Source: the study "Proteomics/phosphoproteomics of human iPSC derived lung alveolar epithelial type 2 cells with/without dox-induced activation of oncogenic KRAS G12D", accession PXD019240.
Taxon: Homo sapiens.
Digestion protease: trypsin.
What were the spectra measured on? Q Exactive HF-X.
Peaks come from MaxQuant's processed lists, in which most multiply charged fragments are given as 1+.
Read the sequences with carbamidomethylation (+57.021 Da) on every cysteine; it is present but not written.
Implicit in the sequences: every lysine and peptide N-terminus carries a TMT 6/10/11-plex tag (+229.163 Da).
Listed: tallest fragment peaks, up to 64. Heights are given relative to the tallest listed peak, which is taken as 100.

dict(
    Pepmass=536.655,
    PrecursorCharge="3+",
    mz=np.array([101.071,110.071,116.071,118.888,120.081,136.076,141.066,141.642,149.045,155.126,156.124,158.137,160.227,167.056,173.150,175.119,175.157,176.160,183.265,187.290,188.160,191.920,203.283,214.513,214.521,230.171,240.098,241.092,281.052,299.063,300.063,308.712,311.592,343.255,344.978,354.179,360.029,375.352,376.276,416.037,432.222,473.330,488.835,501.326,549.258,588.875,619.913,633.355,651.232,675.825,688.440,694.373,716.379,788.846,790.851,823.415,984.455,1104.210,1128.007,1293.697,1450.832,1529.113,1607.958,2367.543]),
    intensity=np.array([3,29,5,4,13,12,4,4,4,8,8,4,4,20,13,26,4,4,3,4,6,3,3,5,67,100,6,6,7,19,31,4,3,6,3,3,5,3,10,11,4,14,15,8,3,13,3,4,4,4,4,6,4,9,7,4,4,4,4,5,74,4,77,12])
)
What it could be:
#1 LYLKAEQER: 0.90
Modifications: only the fixed ones
Theoretical neutral mass: 1606.9448 Da
Share of listed intensity explained: 34%
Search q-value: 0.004
Neutral mass: 1606.943 Da
Order not fixed by the main ion series: Y2-K4, A5-E6, Q7-E8
Fragment matches:
230.171: tag ion
1607.958: precursor
175.119: y1
488.835: b4(2+)
588.875: b6(2+)
136.076: imm(Y)
343.255: b1
633.355: y8(2+)
432.222: y3
101.071: imm(Q)